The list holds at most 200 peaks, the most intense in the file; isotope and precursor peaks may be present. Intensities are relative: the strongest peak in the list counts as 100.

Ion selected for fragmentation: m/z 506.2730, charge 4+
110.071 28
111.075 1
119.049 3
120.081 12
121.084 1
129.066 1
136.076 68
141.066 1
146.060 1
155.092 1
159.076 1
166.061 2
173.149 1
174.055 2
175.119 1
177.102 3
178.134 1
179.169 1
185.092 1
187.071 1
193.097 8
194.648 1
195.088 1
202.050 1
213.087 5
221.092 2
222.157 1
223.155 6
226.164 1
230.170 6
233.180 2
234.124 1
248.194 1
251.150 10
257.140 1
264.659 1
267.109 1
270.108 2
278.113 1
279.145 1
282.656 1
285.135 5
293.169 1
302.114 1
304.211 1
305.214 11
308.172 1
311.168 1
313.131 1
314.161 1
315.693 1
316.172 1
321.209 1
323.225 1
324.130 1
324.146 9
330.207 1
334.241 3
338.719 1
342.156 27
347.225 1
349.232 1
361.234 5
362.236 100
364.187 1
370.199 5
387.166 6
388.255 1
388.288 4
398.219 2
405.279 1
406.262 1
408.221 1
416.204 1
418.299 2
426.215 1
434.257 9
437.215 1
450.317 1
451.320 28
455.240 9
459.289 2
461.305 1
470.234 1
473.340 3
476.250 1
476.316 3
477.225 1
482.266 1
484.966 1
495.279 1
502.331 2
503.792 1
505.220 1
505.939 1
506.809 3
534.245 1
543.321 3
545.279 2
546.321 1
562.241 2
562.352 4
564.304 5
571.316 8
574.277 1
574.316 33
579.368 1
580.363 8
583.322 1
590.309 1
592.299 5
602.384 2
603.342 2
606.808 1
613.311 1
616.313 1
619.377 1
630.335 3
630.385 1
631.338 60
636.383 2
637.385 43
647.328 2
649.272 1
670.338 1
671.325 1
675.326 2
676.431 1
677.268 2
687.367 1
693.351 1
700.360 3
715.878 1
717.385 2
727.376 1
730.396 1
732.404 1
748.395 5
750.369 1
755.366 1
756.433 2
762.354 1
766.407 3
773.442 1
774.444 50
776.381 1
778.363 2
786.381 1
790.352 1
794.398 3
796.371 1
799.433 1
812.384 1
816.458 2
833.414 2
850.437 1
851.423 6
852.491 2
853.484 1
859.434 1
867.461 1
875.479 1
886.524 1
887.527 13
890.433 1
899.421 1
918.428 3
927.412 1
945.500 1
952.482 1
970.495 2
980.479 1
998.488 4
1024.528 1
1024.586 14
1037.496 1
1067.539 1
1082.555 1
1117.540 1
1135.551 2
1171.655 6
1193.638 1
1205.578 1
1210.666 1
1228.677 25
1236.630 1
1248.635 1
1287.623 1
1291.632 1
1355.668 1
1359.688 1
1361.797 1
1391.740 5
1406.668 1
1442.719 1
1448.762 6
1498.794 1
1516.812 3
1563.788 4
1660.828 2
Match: [TMTpro]-GPN[Deamidated]GYGFHLHGEK[TMTpro], probability 0.99
Modified residues: a TMTpro tag on the N-terminus, deamidation on N3 and a TMTpro tag on K13
Formula: C80[13C]14H138N20[15N]4O25
Precursor error: +0.6 ppm
Matched intensity: 76%
Bond coverage: 12 of 12
Fragment matches:
- b1, 362.236
- immonium Y, 136.076
- b4, 631.338
- y4, 774.444
- y3, 637.385
- b3, 574.316
- immonium H, 110.071
- y1, 451.320
- internal GFH, 342.156
- y8, 1228.677
- y6, 1024.586
- y5, 887.527
- immonium F, 120.081
- whole tag, 305.214
- internal HL, 251.150
- internal GFHL, 455.240
- y2, 580.363
- internal GY-CO, 193.097
- b6, 851.423
- internal HL-CO, 223.155
- y10, 1448.762
- y7, 1171.655
- internal PN[Deamidated], 213.087
- y9, 1391.740
- internal FH, 285.135
- b7, 998.488
- y2-H2O, 562.352
- y11, 1563.788
- a1, 334.241
- a5, 766.407
- b5, 794.398
- b8, 1135.551
- internal FHL, 398.219
- b2, 459.289
- b6-H2O, 833.414
- internal PN[Deamidated]G, 270.108
- y4-H2O, 756.433
- y12, 1660.828
- a7, 970.495
- internal GY, 221.092
- a4, 603.342
- internal GE-CO, 159.076
- y8-H2O, 1210.666
- internal HG, 195.088
- internal YGFH, 505.220
- b8-H2O, 1117.540
- b7-H2O, 980.479
- a3, 546.321
- b9-NH3++, 616.313
- immonium H iso1, 111.075
- y6-H2O++, 503.792
- y3-H2O, 619.377
- internal GE, 187.071
- internal HGE, 324.130
- internal LHGE, 437.215
- internal GYG, 278.113
- y1++, 226.164
- internal FH-CO, 257.140
- b10++, 693.351
- internal PN[Deamidated]-CO, 185.092
- y10-H2O++, 715.878
- b11, 1442.719
- immonium F iso1, 121.084
- b9, 1248.635
- y9-H2O++, 687.367
- b12++, 786.381
- internal LHG, 308.172

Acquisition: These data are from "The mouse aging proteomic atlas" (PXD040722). Sample from Mus musculus. The protein sample was treated with trypsin for digestion. Spectrometer: Orbitrap Fusion Lumos.